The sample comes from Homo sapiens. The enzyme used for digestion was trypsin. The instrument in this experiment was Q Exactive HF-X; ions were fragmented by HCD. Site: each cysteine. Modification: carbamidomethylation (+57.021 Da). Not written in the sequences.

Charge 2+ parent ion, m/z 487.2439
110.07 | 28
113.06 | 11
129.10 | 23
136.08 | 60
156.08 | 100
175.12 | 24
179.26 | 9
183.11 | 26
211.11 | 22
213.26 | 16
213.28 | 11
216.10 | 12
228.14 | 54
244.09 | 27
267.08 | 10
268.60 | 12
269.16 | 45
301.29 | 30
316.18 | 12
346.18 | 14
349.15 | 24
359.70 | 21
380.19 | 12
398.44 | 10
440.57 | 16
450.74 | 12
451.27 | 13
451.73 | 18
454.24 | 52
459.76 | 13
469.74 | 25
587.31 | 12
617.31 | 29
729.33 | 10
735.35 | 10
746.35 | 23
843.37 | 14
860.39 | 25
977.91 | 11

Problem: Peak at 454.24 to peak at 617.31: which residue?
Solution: The separation is 163.07, consistent with tyrosine (Y) at residue mass 163.06.

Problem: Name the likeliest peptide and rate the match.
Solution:
* INEYGQIH, probability 0.99

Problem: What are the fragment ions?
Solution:
156.08 → y1
269.16 → y2
454.24 → y4
617.31 → y5
746.35 → y6
860.39 → y7
228.14 → b2
380.19 → y3-NH3
843.37 → y7-NH3
211.11 → b2-NH3
216.10 → internal NE-CO
244.09 → internal NE
349.15 → internal YGQ
110.07 → H immonium
136.08 → Y immonium

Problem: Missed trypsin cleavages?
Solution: The peptide contains none.

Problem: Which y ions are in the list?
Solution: y1, y2, y4, y5, y6 and y7.